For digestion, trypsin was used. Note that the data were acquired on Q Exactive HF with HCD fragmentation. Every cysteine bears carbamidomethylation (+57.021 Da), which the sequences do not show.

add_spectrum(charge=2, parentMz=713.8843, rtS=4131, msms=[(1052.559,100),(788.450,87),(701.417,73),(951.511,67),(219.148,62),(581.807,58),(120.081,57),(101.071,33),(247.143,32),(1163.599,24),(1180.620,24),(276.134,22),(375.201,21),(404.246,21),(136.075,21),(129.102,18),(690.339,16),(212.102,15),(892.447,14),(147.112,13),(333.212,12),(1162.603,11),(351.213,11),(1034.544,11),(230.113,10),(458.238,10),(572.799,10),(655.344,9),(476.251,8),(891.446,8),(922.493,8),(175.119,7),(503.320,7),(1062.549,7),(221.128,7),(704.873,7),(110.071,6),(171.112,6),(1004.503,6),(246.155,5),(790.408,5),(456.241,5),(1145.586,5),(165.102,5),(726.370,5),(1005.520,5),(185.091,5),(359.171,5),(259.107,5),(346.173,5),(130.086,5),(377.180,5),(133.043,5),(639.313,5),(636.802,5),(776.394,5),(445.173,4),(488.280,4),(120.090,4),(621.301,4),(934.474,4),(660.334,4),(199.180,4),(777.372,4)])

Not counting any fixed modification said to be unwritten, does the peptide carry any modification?
No modification to report.

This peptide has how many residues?
13 residues in total.

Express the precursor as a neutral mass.
The value is 1425.754 Da, the product of (m/z − 1.00728) and 2.

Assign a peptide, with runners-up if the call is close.
VFQTYSPTVASVK, probability 0.99

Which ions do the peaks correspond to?
1052.56 y10
788.45 y8
701.42 y7
951.51 y9
219.15 a2
581.81 y11-18^2
120.08 immonium F
101.07 immonium Q
247.14 b2
1163.60 y11-17
1180.62 y11
276.13 FQ internal
375.20 b3
404.25 y4
136.08 immonium Y
129.10 y1-18
212.10 QT-18 internal
147.11 y1
333.21 y3
1162.60 y11-18
351.21 y7^2
1034.54 y10-18
230.11 QT internal
458.24 b4-18
655.34 y12-18^2
476.25 b4
503.32 y5
704.87 precursor-18^2
171.11 VA internal
456.24 PTVAS internal
185.09 SP internal
359.17 FQT-18 internal
130.09 y1-17
377.18 FQT internal
639.31 b5
621.30 b5-18